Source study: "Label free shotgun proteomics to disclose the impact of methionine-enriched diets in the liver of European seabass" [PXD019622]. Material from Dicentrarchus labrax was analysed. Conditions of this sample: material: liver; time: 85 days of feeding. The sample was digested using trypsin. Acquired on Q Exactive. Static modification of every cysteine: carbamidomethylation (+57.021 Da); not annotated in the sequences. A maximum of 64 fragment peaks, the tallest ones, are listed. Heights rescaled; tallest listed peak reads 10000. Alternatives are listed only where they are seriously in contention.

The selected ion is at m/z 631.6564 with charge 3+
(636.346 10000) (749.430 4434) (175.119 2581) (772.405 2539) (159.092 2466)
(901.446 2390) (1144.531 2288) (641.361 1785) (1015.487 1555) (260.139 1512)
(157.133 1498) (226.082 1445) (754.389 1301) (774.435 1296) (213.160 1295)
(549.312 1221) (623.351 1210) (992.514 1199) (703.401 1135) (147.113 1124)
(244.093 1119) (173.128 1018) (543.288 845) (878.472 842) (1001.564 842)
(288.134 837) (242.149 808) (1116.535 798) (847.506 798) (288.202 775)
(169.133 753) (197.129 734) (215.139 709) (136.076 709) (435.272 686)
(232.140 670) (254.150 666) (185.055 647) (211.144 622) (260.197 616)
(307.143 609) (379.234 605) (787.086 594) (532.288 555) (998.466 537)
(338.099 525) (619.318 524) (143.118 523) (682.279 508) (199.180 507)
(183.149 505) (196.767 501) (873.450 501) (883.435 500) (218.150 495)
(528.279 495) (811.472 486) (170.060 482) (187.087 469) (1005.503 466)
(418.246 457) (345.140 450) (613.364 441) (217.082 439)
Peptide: ELRELMENELSNFLR
Probability: 99%
Not ruled out: none
Modifications: none
Elemental formula: C81H133N23O27S
Calculated mass: 1891.9462 Da
Precursor mass error: +0.6 ppm
Matched intensity: 60%
Bonds covered: 11 of 14
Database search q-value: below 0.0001
Protein: Protein S100 (s100a10a, A0A8P4GI59)
Species: Dicentrarchus labrax
Neutral mass: 1891.947 Da
Stretches of unproven order: E1-E4
Peaks accounted for: 636.346: y5, 749.430: y6, 175.119: y1, 772.405: b6, 901.446: b7, 1144.531: b9, 641.361: b5, 1015.487: b8, 226.082: internal EN-H2O, 754.389: b6-H2O, 549.312: y4, 623.351: b5-H2O, 992.514: y8, 244.093: internal EN, 878.472: y7, 1116.535: a9, 288.202: y2, 215.139: a2, 435.272: y3, 532.288: y4-NH3, 998.466: b8-NH3, 619.318: y5-NH3, 873.450: y14-H2O^2+, 883.435: b7-H2O, 528.279: b4, 418.246: y3-NH3, 613.364: a5